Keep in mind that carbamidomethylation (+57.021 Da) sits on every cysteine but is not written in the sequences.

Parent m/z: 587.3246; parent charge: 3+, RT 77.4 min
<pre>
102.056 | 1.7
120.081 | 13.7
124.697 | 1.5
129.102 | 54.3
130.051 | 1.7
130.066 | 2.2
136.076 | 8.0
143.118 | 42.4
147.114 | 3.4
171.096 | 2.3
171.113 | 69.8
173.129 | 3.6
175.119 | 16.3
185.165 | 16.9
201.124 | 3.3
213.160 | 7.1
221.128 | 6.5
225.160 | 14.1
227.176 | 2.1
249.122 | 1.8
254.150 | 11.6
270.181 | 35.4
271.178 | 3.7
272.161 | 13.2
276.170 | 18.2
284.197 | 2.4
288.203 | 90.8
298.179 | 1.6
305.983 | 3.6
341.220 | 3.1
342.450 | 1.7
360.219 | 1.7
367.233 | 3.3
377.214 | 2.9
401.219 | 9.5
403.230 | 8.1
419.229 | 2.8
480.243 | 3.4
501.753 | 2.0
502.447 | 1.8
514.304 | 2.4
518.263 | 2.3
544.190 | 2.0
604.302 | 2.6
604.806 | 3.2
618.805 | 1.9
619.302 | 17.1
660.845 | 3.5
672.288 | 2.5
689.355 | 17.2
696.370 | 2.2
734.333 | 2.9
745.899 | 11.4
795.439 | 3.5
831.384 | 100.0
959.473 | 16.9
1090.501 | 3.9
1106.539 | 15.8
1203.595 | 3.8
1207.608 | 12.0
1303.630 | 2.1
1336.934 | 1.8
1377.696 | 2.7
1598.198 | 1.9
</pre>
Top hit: VAVLGLTFKPDTDDIR
Estimated probability: 99%
Monoisotopic mass: 1758.9516 Da
Error: +0.2 ppm
Share of listed intensity explained: 80%
Taxon: Clostridioides difficile
Neutral mass: 1758.952 Da
Order not shown by the fragments: V1-A2
Marked peaks: 120.08 = F immonium, 143.12 = a2, 171.11 = b2, 175.12 = y1, 185.17 = int. VL-CO, 213.16 = int. VL, 221.13 = int. TF-CO, 249.12 = int. TF, 254.15 = int. GLT-H2O, 270.18 = b3, 271.18 = y2-NH3, 272.16 = int. GLT, 276.17 = int. FK, 284.20 = int. AVL, 288.20 = y2, 341.22 = int. AVLG, 403.23 = y3, 419.23 = int. GLTF, 480.24 = y8(2+), 518.26 = y4, 544.19 = int. PDTDD, 604.30 = y10(2+), 604.81 = y10(2+) M+1, 619.30 = y5, 660.85 = y11(2+), 689.36 = y12(2+), 734.33 = y6, 745.90 = y13(2+), 795.44 = y14(2+), 831.38 = y7, 959.47 = y8, 1106.54 = y9, 1207.61 = y10, 1377.70 = y12

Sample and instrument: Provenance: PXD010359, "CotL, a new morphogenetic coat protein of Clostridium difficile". The biological source of the sample is Clostridioides difficile 630. Sample details: strain: 630; material: spores; extract: total spore proteins, urea 8 M. The enzyme used for digestion was trypsin. For these measurements the instrument was Q Exactive HF and fragmentation was done by HCD.